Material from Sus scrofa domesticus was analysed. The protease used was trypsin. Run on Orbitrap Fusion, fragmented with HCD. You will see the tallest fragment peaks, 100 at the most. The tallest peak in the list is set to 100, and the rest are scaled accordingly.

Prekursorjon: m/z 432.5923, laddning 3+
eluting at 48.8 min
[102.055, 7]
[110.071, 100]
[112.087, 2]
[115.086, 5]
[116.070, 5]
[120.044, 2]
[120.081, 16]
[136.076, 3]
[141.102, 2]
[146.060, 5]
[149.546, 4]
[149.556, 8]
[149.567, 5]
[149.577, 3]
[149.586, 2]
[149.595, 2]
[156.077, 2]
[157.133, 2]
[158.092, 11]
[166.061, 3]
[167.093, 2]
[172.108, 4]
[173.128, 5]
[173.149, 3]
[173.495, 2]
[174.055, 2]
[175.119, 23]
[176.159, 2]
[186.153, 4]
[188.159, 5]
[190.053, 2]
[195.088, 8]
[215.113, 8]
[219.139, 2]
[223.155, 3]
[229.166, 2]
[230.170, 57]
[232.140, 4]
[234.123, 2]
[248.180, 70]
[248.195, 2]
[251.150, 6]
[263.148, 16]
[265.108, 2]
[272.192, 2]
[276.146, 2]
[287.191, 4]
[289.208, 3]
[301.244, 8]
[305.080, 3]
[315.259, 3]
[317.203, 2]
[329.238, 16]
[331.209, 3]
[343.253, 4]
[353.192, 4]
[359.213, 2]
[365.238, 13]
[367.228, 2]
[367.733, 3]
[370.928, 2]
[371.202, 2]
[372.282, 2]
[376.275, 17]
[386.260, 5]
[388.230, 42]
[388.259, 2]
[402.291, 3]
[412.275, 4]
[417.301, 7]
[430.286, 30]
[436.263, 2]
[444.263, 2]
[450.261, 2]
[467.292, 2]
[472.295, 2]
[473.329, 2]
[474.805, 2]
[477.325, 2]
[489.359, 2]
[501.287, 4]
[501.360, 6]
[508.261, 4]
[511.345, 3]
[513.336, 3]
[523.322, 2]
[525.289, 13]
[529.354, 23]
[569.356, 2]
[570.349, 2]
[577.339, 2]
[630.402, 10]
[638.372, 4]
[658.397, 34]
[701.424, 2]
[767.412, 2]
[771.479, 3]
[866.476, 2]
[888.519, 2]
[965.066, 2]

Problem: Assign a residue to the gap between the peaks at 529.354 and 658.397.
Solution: The peaks are 129.043 apart, matching glutamate (E) with residue mass 129.043.

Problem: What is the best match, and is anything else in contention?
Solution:
1) (tmt)-VTVEIHGVGR: 99%

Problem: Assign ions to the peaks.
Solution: 102.055 = E immonium, 110.071 = H immonium, 112.087 = R-NH3 immonium, 158.092 = y1-NH3, 167.093 = internal HG-CO, 175.119 = y1, 195.088 = internal HG, 215.113 = y2-NH3, 223.155 = internal IH-CO, 230.170 = tag ion, 232.140 = y2, 251.150 = internal IH, 263.148 = y5++, 301.244 = a1, 329.238 = b1, 331.209 = y3, 371.202 = y4-NH3, 388.230 = y4, 402.291 = a2, 412.275 = b2-H2O, 430.286 = b2, 501.360 = a3, 508.261 = y5-NH3, 511.345 = b3-H2O, 525.289 = y5, 529.354 = b3, 630.402 = a4, 638.372 = y6, 658.397 = b4, 767.412 = y7, 771.479 = b5, 866.476 = y8

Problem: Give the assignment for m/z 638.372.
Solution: m/z 638.372 is assigned as y6, that is, the last 6 residues (IHGVGR), charge 1+.